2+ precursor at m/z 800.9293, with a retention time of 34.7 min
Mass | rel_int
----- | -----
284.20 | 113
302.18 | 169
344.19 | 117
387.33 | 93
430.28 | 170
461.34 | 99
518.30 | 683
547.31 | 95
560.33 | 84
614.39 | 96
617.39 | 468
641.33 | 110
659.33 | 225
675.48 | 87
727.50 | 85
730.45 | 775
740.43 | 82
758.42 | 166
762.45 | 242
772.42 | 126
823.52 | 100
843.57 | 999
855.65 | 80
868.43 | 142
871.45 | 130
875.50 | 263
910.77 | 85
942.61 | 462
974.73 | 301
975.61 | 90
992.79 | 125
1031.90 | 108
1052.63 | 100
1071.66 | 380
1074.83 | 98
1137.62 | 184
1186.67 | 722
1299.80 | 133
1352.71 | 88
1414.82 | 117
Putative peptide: VSDIDEVILVGGQTR (prob. 0.99)
Monoisotopic mass: 1599.8468 Da
Mass error: -1.7 ppm
Ions assigned: b3-H2O at 284.20, b3 at 302.18, a4 or y3-NH3 at 387.33, y4 at 461.34, y5 at 518.30, y6 at 617.39, b6-H2O at 641.33, b6 at 659.33, y7 at 730.45, b7-H2O at 740.43, b7 at 758.42, y8 at 843.57, b8 at 871.45, y9 at 942.61, y10 at 1071.66, y11 at 1186.67, y12 at 1299.80, y13 at 1414.82

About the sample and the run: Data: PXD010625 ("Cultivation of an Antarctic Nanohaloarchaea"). Cell pellet bead-beaten in RIPA buffer; proteins separated on 3-8% Tris-acetate gel, silver-stained, sliced by size range, reduced, alkylated, trypsin-digested in gel; nanoLC-MS/MS on Orbitrap Fusion Lumos. Sample details: run type: fraction series; organism: Candidatus Nanohaloarchaeum antarcticus with Halorubrum lacusprofundi (enrichment co-culture); material: cells (whole cell protein extract); extract: SDS-PAGE gel slice, in-gel trypsin digest; fraction: gel slice 52-95 kDa. Protein digestion was performed with trypsin. The spectra were recorded on Orbitrap Fusion Lumos. Expect fragment mass errors of up to 0.5 m/z.